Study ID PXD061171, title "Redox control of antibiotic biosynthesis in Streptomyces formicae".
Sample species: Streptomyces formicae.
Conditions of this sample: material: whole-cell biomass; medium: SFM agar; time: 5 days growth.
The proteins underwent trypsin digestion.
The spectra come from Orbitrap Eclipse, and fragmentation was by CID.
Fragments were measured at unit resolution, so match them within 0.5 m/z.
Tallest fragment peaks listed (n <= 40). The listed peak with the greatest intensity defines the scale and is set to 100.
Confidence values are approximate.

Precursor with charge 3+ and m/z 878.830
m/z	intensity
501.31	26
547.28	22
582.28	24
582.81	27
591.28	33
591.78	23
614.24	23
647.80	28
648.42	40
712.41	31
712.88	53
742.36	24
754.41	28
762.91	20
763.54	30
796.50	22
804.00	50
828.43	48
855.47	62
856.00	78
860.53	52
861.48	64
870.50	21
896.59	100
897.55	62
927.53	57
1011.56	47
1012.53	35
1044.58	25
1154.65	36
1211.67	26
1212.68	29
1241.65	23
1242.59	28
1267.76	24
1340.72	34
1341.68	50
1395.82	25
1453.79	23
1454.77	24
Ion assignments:
y8: 896.59
y9: 1011.56
y11: 1211.67
y12: 1340.72
y13: 1453.79
b6: 860.53
b8: 1044.58
b9^2: 591.28
b10^2: 647.80
b11^2: 712.88
b12^2: 762.91
b12-17^2 or b12-18^2: 754.41
y8 iso1: 897.55
y9 iso1: 1012.53
y13 iso1: 1454.77
Likeliest peptide: [TMTpro]-VSLAANPSHLETVDPIIEGIVR
How sure: fairly high
Could also be: n/a
Elemental formula: C111[13C]7H197N29[15N]2O36; Monoisotopic mass: 2633.4713 Da; Bonds covered: 8 of 21; Protein: Multifunctional 2-oxoglutarate metabolism enzyme (KY5_5413c, A0A291QFE9); Residues whose order the peaks leave open: V1-N6, P7-S8, P15-R22